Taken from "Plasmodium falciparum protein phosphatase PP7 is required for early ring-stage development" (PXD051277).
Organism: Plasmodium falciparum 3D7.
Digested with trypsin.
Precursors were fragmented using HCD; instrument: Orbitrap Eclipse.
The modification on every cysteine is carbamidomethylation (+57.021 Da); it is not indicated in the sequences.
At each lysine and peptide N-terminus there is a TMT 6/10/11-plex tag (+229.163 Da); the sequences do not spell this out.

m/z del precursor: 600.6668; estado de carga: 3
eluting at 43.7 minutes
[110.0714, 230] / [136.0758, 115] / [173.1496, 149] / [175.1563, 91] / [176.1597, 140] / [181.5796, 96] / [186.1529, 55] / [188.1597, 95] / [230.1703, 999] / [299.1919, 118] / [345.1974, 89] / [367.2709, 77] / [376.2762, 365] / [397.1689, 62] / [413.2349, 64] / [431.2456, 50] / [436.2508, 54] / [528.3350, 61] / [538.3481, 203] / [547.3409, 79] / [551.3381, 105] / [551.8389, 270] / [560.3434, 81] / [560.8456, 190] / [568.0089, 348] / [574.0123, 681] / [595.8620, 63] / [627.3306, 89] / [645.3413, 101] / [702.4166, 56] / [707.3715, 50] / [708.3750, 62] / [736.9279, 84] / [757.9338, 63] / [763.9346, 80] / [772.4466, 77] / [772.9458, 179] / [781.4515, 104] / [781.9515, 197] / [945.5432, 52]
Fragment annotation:
  376.2762 y1
  367.2709 y2(2+)
  538.3481 y5(2+)
  595.8620 y6(2+)
  702.4166 y8(2+)
  397.1689 b1
  413.2349 b2-H3PO4
  627.3306 b4-H3PO4
  568.0089 prec-H3PO4(3+)
  230.1703 tag ion
Hits:
* S(ph)NVDNVEKK | 99%
PTMs: phosphorylation on S1
Chemical formula: C66[13C]12H134N16[15N]3O26P
Explained intensity: 38%
Cleavages seen: 5 of 8
Protein match: Metacaspase-2 (MCA2, Q8IL84)
Protein positions: 1512-1520
Protein's organism: Plasmodium falciparum
Neutral mass: 1798.979 Da